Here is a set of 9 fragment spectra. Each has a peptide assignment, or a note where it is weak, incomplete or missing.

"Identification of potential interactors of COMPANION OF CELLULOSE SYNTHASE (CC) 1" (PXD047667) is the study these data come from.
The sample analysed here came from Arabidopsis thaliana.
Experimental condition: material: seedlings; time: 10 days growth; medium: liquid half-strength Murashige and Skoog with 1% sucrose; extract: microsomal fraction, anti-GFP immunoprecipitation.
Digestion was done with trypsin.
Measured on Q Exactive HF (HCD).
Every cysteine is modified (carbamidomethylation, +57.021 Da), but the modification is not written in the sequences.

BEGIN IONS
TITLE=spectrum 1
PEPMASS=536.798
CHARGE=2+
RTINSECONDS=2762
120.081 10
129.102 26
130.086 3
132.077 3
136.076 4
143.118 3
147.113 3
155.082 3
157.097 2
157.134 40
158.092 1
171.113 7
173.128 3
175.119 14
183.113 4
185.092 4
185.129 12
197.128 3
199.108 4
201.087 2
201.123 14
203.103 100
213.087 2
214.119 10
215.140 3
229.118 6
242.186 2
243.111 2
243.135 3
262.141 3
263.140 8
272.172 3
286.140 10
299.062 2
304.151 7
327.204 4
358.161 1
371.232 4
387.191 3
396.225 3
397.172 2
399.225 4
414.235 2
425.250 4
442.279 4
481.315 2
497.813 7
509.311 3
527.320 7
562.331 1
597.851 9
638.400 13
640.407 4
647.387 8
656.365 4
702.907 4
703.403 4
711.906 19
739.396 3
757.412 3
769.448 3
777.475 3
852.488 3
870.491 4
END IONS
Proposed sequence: LKGLDIETPS
Match confidence: near certain
Competing matches: none
Monoisotopic mass: 1071.5812 Da | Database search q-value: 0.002 | Peptide ends: one end was not made by the enzyme | Order taken from the database: L1-K2, G3-D5, P9-S10
Fragment annotation:
| m/z | ion |
|---|---|
| 185.09 | y2-H2O |
| 203.10 | y2 |
| 242.19 | b2 |
| 286.14 | y3-H2O |
| 304.15 | y3 |
| 358.16 | int(DIE) |
| 399.23 | int(GLDI) |
| 414.24 | int(KGLD) |
| 509.31 | b5-H2O |
| 527.32 | b5 |
| 640.41 | b6 |
| 769.45 | b7 |
| 852.49 | b8-H2O |
| 870.49 | b8 |

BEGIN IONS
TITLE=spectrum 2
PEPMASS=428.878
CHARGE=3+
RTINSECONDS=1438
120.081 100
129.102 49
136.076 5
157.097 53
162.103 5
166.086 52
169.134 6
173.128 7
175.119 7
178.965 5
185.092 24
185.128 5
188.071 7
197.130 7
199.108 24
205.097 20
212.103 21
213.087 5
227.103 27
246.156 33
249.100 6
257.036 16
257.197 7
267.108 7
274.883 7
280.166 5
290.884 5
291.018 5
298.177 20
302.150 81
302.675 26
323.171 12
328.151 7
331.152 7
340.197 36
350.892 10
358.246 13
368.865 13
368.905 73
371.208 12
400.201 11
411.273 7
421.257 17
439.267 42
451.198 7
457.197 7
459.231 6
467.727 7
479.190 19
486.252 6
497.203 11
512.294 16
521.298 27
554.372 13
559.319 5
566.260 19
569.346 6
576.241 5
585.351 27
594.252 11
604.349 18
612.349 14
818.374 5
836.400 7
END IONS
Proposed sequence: SPETEHPNKVF
Match confidence: near certain
Competing matches: none
Monoisotopic mass: 1283.6146 Da | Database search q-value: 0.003 | Protein match: Probable cinnamyl alcohol dehydrogenase 9 (CAD9, P42734) | Peptide ends: one end was not made by the enzyme | Order taken from the database: S1-P2, T4-E5, P7-N8, K9-V10
Fragment annotation:
| m/z | ion |
|---|---|
| 120.08 | imm. F |
| 157.10 | a2 |
| 166.09 | y1 |
| 185.09 | b2 |
| 197.13 | y3(2+) |
| 302.68 | y5(2+) |
| 328.15 | int(PET) |
| 340.20 | int(PNK) |
| 371.21 | y6(2+) |
| 439.27 | int(PNKV) |
| 457.20 | int(PETE) |
| 486.25 | y8(2+) |
| 497.20 | int(ETEH) |
| 594.25 | int(PETEH) |
| 604.35 | y5 |

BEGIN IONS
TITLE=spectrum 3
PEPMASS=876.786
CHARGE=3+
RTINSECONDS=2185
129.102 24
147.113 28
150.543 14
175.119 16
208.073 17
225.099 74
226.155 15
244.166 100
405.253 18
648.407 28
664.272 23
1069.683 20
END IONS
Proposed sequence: SHGGLSYGQNGSHFEPKPVPPPIPK selected as M+1
Match confidence: toss-up
Competing matches: none
Fragment annotation:
| m/z | ion |
|---|---|
| 129.10 | y1-H2O |
| 147.11 | y1 |
| 225.10 | b2 |
| 226.16 | y2-H2O |
| 244.17 | y2 |
| 405.25 | int(PPPI) |
| 648.41 | y6 |
| 1069.68 | y10 |

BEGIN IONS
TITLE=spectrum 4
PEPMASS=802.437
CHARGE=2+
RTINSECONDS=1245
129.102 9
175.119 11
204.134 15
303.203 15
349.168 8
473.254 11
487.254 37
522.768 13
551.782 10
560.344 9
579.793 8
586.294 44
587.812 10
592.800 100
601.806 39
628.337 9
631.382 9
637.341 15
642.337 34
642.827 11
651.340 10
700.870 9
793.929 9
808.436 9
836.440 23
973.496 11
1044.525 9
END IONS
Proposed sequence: RLSGGDHIHAGTVVGK
Match confidence: very likely
Competing matches: none
Monoisotopic mass: 1602.8590 Da | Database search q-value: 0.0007 | Protein match: Ribulose bisphosphate carboxylase large chain (rbcL, O03042) | Peptide ends: one end was not made by the enzyme | Order taken from the database: R1-D6, H7-I8, G11-T12, G15-K16
Fragment annotation:
| m/z | ion |
|---|---|
| 129.10 | y1-H2O |
| 204.13 | y2 |
| 303.20 | y3 |
| 487.25 | b9(2+) |
| 522.77 | b10(2+) |
| 560.34 | y6 |
| 586.29 | b6 |
| 592.80 | b12-H2O(2+) |
| 601.81 | b12(2+) |
| 631.38 | y7 |
| 642.34 | b13-H2O(2+) |
| 642.83 | b13-NH3(2+) |
| 651.34 | b13(2+) |
| 700.87 | b14(2+) |
| 793.93 | parent-NH3(2+) |
| 836.44 | b8 |
| 973.50 | b9 |
| 1044.53 | b10 |

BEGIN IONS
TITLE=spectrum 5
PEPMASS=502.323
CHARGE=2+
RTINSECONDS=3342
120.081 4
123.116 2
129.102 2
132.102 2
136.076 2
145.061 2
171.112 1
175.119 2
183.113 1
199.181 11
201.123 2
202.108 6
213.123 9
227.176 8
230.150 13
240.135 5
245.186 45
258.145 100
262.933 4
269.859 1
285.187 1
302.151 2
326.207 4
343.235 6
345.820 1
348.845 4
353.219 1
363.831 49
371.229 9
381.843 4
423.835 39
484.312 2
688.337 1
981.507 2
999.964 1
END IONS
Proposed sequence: no peptide assigned

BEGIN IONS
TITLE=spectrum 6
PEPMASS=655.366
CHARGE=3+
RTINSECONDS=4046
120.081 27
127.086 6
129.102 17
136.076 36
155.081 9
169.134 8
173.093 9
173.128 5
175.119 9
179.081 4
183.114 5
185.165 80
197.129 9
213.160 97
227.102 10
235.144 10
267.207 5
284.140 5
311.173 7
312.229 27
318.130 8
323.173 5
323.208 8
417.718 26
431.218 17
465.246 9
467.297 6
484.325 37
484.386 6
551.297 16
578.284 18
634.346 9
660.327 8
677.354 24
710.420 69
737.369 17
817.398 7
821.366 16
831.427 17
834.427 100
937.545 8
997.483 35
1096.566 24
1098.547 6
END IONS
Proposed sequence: [+43.0058]-HHLFVPGPVNIPEPVIR
Match confidence: likely
Competing matches: none
Fragment annotation:
| m/z | ion |
|---|---|
| 120.08 | imm. F |
| 175.12 | y1 |
| 311.17 | int(PVN) |
| 318.13 | b2 |
| 431.22 | b3 |
| 465.25 | int(PGPVN) |
| 467.30 | y4-NH3 |
| 484.33 | y4 |
| 578.28 | b4 |
| 677.35 | b5 |
| 710.42 | y6 |
| 831.43 | b7 |
| 937.55 | y8 |

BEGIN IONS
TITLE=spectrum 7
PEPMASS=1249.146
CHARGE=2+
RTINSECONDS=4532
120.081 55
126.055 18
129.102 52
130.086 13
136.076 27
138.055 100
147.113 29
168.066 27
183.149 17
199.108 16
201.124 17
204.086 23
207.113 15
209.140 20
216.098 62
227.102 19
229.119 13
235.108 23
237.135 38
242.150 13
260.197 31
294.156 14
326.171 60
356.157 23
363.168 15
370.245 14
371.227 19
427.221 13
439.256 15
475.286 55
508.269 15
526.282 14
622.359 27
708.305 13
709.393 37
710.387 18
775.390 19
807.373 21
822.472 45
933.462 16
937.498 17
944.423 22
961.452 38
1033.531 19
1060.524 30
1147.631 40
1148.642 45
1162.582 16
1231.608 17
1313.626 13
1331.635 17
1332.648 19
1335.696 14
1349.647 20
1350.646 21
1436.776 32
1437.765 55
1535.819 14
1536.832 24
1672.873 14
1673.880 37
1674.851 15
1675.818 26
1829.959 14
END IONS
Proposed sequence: NTGTFFGVHVTSTPIDLSFSQIK selected as M+1
Match confidence: near certain
Competing matches: none
Monoisotopic mass: 2495.2696 Da | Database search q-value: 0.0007 | Order taken from the database: N1-T2, G3-V8, S12-T13, P14-I15, S20-Q21
Fragment annotation:
| m/z | ion |
|---|---|
| 120.08 | imm. F |
| 129.10 | y1-H2O |
| 130.09 | y1-NH3 |
| 147.11 | y1 |
| 199.11 | int(TP) |
| 201.12 | int(VT) |
| 207.11 | int(SF-CO) |
| 209.14 | int(VH-CO) |
| 216.10 | b2 |
| 229.12 | int(ID) |
| 235.11 | int(SF) |
| 237.14 | int(VH) |
| 242.15 | int(QI) |
| 260.20 | y2 |
| 294.16 | int(GVH) |
| 326.17 | int(PID) |
| 356.16 | b4-H2O |
| 363.17 | int(FSQ) |
| 370.25 | y3-H2O |
| 371.23 | y3-NH3 |
| 427.22 | int(TPID) |
| 439.26 | int(PIDL) |
| 475.29 | y4 |
| 622.36 | y5 |
| 708.31 | b7-NH3 |
| 709.39 | y6 |
| 807.37 | b8-NH3 |
| 822.47 | y7 |
| 933.46 | a9 |
| 937.50 | y8 |
| 944.42 | b9-NH3 |
| 961.45 | b9 |
| 1060.52 | b10 |
| 1147.63 | y10 |
| 1148.64 | y10 isotope |
| 1331.64 | b13-H2O |
| 1332.65 | b13-H2O isotope |
| 1335.70 | y12 |
| 1349.65 | b13 |
| 1350.65 | b13 isotope |
| 1436.78 | y13 |
| 1535.82 | y14 |
| 1536.83 | y14 isotope |
| 1672.87 | y15 |
| 1673.88 | y15 isotope |

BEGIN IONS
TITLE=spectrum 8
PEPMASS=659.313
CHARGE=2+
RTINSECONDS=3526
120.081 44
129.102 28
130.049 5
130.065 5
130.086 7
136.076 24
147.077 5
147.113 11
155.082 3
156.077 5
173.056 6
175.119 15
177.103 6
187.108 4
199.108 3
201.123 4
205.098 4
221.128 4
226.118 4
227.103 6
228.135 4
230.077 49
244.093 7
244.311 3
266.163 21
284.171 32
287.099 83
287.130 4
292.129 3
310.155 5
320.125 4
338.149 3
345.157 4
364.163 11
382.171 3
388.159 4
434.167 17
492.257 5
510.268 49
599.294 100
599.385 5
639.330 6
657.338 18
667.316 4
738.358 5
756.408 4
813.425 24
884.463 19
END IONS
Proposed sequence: [+43.0058]-ADGFAGVFPEHK
Match confidence: very likely
Competing matches: none
Monoisotopic mass: 1316.6150 Da | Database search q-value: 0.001 | Order taken from the database: A1-D2, P9-E10
Fragment annotation:
| m/z | ion |
|---|---|
| 120.08 | imm. F |
| 129.10 | y1-H2O |
| 130.09 | y1-NH3 |
| 147.11 | y1 |
| 173.06 | int(DG) |
| 177.10 | int(GF-CO) |
| 199.11 | int(PE-CO) |
| 205.10 | int(GF) |
| 227.10 | int(PE) |
| 228.14 | int(AGV) |
| 230.08 | b2 |
| 266.16 | y2-H2O |
| 284.17 | y2 |
| 287.10 | b3 |
| 320.13 | int(DGF) |
| 364.16 | int(PEH) |
| 434.17 | b4 |
| 492.26 | y4-H2O |
| 510.27 | y4 |
| 639.33 | y5-H2O |
| 657.34 | y5 |
| 756.41 | y6 |
| 813.43 | y7 |
| 884.46 | y8 |

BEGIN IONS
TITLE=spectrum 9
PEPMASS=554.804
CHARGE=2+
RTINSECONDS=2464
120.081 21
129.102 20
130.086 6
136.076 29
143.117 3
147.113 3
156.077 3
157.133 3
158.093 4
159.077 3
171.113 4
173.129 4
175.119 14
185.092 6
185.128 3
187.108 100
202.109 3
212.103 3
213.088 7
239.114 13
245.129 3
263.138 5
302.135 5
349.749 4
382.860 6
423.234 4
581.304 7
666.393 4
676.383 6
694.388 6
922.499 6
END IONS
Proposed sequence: ALTHTGLIDPA
Match confidence: near certain
Competing matches: none
Monoisotopic mass: 1107.5924 Da | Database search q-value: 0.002 | Protein match: (thale cress) hypothetical protein (AXX17_At3g07450, A0A384LA38) | Peptide ends: one end was not made by the enzyme | Order taken from the database: A1-L2, T3-H4, T5-G6, P10-A11
Fragment annotation:
| m/z | ion |
|---|---|
| 143.12 | int(GL-CO) |
| 157.13 | a2 |
| 159.08 | int(TG) |
| 171.11 | int(GL) |
| 185.09 | int(DP-CO) |
| 185.13 | b2 |
| 187.11 | y2 |
| 213.09 | int(DP) |
| 239.11 | int(TH) |
| 302.14 | y3 |
| 423.23 | b4 |
| 581.30 | b6 |
| 666.39 | a7 |
| 676.38 | b7-H2O |
| 694.39 | b7 |
| 922.50 | b9 |